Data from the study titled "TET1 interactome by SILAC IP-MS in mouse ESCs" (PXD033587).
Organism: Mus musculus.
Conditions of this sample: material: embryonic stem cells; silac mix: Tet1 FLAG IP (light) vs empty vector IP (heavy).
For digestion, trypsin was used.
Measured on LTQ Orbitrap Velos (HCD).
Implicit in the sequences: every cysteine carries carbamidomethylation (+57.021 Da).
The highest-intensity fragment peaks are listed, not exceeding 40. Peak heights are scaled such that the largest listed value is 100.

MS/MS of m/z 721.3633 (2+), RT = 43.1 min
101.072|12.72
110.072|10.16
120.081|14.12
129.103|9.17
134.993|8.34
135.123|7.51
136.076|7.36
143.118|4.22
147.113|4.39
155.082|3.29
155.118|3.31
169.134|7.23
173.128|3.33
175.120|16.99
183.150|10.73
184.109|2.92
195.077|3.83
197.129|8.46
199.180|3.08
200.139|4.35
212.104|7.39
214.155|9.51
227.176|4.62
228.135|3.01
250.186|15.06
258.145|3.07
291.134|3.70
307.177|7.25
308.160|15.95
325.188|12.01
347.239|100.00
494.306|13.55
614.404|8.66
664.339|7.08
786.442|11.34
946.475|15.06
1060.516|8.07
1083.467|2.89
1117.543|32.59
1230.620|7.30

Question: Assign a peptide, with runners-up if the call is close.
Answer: NPLGNCGDINLVR
Reliability: 99%

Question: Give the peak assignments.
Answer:
  175.120 y1
  184.109 a2
  195.077 b2-NH3
  212.104 b2
  307.177 b3-H2O
  308.160 b3-NH3
  325.188 b3
  614.404 y5
  664.339 y12²⁺
  786.442 y7
  946.475 y8
  1060.516 y9
  1117.543 y10
  1230.620 y11

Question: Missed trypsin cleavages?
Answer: It has none.

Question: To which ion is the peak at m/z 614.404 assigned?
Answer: m/z 614.404 is due to y5, that is, the last 5 residues (INLVR), charge 1+.